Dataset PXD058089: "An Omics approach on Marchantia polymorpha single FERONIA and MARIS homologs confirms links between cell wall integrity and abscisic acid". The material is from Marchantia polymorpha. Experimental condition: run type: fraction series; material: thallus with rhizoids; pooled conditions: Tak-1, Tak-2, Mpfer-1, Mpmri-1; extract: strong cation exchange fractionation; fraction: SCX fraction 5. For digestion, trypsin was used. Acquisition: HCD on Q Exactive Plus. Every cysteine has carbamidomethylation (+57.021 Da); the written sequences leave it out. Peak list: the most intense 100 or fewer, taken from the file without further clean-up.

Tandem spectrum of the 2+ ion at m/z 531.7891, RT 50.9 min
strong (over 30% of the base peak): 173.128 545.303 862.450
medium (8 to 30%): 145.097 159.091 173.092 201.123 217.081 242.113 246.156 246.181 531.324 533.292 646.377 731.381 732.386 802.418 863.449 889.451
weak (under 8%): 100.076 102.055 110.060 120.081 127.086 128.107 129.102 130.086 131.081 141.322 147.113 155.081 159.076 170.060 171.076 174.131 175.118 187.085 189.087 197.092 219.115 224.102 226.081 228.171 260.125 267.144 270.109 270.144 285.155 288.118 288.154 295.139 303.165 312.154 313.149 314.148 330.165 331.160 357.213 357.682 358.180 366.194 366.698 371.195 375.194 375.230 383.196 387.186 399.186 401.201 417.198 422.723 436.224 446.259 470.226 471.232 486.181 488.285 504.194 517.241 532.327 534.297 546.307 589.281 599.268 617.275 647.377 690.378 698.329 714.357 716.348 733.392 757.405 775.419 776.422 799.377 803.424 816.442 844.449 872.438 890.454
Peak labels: 102.055 is imm. E; 129.102 is y1-H2O; 130.086 is y1-NH3; 131.081 is int. SA-CO; 147.113 is y1; 159.076 is int. SA; 173.128 is a2; 174.131 is a2 iso1; 189.087 is int. SE-CO; 201.123 is b2; 217.081 is int. SE; 228.171 is y2-H2O; 246.181 is y2; 270.109 is int. SAE-H2O; 270.144 is b3-H2O; 288.118 is int. SAE; 288.154 is b3; 312.154 is int. LSE-H2O; 330.165 is int. LSE; 357.213 is y3-H2O; 387.186 is int. SAEV; 399.186 is b4-H2O; 401.201 is int. EISA; 417.198 is b4; 422.723 is y8-H2O++; 446.259 is y4; 646.377 is y6; 647.377 is y6 iso1; 757.405 is y7-H2O; 775.419 is y7; 776.422 is y7 iso1; 799.377 is b8-H2O; 862.450 is y8; 863.449 is y8 iso1
First choice: SLSEISAEVK - 99%
Modifications: none | Molecular formula: C45H79N11O18 | Residues the ladder does not order: S1-L2, I5-S6, A7-E8